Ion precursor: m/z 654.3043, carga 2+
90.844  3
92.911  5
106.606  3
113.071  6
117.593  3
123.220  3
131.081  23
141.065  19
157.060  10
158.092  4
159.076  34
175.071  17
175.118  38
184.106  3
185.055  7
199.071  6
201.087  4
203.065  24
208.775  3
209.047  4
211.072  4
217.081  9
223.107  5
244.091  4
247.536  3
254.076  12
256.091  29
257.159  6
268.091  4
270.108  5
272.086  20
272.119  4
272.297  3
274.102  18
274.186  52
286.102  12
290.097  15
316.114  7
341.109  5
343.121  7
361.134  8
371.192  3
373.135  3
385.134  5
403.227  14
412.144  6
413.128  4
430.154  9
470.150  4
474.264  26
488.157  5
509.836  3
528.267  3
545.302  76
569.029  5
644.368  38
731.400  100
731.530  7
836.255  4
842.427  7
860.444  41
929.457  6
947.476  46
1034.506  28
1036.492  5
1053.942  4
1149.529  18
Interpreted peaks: 131.081 a2 | 141.065 b2-18 | 157.060 int. SS-18 | 158.092 y1-17 | 159.076 b2 | 175.071 int. SS | 175.118 y1 | 185.055 int. SD-18 | 199.071 int. SE-18 | 201.087 int. AE | 203.065 int. SD | 217.081 int. SE | 256.091 b3-18 | 257.159 y2-17 | 272.086 int. SDS-18 | 274.102 b3 | 274.186 y2 | 290.097 int. SDS | 343.121 b4-18 | 361.134 b4 | 371.192 int. VAAE | 403.227 y3 | 430.154 b5-18 | 474.264 y4 | 545.302 y5 | 644.368 y6 | 731.400 y7 | 842.427 y8-18 | 860.444 y8 | 929.457 y9-18 | 947.476 y9 | 1034.506 y10 | 1149.529 y11
Suggested sequence: ASDSSESVAAEVR
Confidence in the match: near certain, 99%
Modified residues: none
Molecular formula: C51H86N16O24
Share of listed intensity explained: 83%
Bonds covered: 11 of 12
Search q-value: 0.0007
Source protein: Light-independent protochlorophyllide reductase subunit B-like C-terminal domain-containing protein (NITMOv2_0362, A0A0K2G763)
Protein's organism: Nitrospira moscoviensis
Measured neutral mass: 1306.594 Da
Specificity: one end was not made by the enzyme
Residues whose order the peaks leave open: A1-S2

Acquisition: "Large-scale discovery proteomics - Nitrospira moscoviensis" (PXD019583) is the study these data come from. The sample is from Nitrospira moscoviensis. Sample conditions: run type: fraction series; strain: M-1; genome: NZ_CP011801.1; material: cells; medium: NOB mineral salts medium with nitrite; setting: membrane bioreactor, steady state; extract: soluble protein fraction, high pH reversed-phase fractionated; fraction: high pH fraction 1. Protease for the digest: trypsin. Mass spectrometer used: Q Exactive.